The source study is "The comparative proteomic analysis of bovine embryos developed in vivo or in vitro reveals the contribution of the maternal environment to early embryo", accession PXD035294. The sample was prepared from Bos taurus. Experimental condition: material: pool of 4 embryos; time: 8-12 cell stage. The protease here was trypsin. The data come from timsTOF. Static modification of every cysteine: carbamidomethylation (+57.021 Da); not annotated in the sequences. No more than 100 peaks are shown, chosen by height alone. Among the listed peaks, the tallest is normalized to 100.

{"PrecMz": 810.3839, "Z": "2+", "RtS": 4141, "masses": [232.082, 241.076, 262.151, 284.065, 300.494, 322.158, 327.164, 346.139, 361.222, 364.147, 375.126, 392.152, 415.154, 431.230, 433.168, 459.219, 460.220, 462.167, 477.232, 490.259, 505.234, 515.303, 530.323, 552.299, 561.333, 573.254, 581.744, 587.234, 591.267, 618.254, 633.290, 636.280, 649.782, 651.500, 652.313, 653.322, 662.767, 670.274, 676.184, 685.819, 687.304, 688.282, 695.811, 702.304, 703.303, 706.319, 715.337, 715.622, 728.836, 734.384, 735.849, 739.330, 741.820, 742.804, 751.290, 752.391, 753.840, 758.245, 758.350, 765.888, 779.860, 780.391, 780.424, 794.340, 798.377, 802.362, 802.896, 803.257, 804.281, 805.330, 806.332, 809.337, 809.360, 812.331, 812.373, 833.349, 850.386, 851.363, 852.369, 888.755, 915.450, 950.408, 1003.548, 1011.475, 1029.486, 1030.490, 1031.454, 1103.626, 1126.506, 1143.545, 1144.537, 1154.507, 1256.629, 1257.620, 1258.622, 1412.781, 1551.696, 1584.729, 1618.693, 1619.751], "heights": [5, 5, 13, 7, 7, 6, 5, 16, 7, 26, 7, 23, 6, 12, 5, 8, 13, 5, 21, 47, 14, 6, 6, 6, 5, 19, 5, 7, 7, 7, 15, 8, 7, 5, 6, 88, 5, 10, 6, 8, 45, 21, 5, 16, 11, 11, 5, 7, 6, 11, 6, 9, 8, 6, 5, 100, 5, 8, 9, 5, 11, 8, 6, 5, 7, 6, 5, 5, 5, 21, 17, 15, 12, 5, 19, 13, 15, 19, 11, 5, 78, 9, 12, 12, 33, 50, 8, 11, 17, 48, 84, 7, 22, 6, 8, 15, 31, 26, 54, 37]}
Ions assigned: y2 +SR (262.151), y3 +V (361.222), y4 +E (490.259), y5 +Y (653.322), y6 +V (752.391), y7 +Y (915.450), y8 +N (1029.486), y9 +N (1143.545), y10 +L (1256.629), b3 +ESF (364.147), b4 +L (477.232), b5 +N (591.267), y6-H2O (734.384), y8-H2O (1011.475), y9-NH3 (1126.506), b3-H2O (346.139), b4-H2O (459.219), b5-H2O (573.254), b6-H2O (687.304), b6-NH3 (688.282), b7-H2O (850.386), b7-NH3 (851.363), b8-NH3 (950.408), NNY internal (392.152), b7-NH3 isotope (852.369)
First choice: ESFLNNYVYEVSR
Est. probability: 99%
Elemental formula: C73H106N18O24 | Error: -5.9 ppm | Backbone bonds with an ion: 9 of 12 | Species: Bos taurus